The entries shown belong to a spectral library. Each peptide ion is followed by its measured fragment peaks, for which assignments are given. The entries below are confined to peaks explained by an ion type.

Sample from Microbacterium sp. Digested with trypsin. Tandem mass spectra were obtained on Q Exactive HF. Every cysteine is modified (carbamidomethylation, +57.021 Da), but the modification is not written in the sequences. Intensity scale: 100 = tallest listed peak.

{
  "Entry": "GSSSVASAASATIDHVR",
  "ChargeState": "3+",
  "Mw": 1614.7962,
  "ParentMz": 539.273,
  "mzs": [117.066, 145.061, 175.119, 212.103, 214.083, 230.114, 240.135, 258.145, 274.187, 301.114, 301.151, 352.159, 411.247, 526.273, 639.354, 740.407, 811.440, 898.473, 969.511, 1040.556, 1127.576],
  "intensities": [37, 38, 50, 83, 40, 41, 9, 48, 10, 26, 19, 14, 57, 47, 29, 83, 62, 100, 61, 24, 14],
  "ion": ["a2", "b2", "y1", "int ASA-H2O", "b3-H2O", "int ASA", "int SVA-H2O", "int SVA", "y2", "b4-H2O", "int ASAA", "int DHV", "y3", "y4", "y5", "y6", "y7", "y8", "y9", "y10", "y11"]
}
Conf.: 99%

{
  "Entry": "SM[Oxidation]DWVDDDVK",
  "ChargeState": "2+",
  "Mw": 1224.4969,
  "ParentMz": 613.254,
  "mzs": [129.103, 130.086, 147.112, 159.091, 171.077, 235.075, 246.181, 350.101, 591.262, 991.444],
  "intensities": [33, 23, 70, 39, 41, 69, 86, 29, 43, 100],
  "ion": ["y1-H2O", "y1-NH3", "y1", "Imm-W", "b2-CH4SO", "b2", "y2", "b3", "y5", "y8"]
}
Conf.: 99%

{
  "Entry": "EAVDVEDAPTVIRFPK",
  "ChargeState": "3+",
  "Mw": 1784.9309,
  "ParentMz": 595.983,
  "mzs": [129.102, 147.113, 173.092, 183.076, 201.088, 244.166, 282.145, 286.140, 316.114, 344.145, 397.172, 415.182, 459.174, 547.334, 660.418, 759.489, 860.540, 957.588, 1028.622, 1143.657],
  "intensities": [15, 8, 86, 43, 64, 32, 39, 7, 7, 29, 44, 9, 17, 15, 32, 19, 33, 100, 15, 16],
  "ion": ["y1-H2O", "y1", "a2", "b2-H2O", "b2", "y2", "b3-H2O", "int AVD", "int EDA", "int DVE", "b4-H2O", "b4", "int DVED", "y4", "y5", "y6", "y7", "y8", "y9", "y10"]
}
Conf.: 99%